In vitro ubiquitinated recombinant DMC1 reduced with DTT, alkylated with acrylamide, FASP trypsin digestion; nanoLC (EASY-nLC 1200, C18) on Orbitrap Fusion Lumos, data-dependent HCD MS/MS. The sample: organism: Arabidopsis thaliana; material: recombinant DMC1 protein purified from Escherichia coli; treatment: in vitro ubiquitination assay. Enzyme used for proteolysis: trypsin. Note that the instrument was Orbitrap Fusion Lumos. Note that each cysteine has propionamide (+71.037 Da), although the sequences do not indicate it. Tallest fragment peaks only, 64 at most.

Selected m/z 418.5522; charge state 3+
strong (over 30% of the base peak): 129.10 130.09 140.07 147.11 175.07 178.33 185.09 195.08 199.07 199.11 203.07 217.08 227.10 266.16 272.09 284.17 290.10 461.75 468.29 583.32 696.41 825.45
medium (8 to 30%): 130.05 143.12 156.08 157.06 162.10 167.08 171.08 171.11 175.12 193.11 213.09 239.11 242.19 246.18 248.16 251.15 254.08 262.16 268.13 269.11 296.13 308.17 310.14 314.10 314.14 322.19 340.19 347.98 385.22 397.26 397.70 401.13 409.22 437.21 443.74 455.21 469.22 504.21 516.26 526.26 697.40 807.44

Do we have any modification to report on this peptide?
Negative.

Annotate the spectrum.
| m/z | ion |
|---|---|
| 147.11 | y1 |
| 284.17 | y2 |
| 397.26 | y3 |
| 468.29 | y4 |
| 583.32 | y5 |
| 696.41 | y6 |
| 825.45 | y7 |
| 461.75 | y8++ |
| 308.17 | y8+++ |
| 129.10 | y1-H2O |
| 130.09 | y1-NH3 |
| 266.16 | y2-H2O |
| 340.19 | y6-NH3++ |
| 807.44 | y7-H2O |
| 213.09 | b2-H2O |
| 314.14 | b3-H2O |
| 322.19 | int ALH |
| 437.21 | int DALH |
| 455.21 | int PELD |

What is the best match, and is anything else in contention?
ETTPELDALHK
Reliability: secure, 99%
Close rivals: -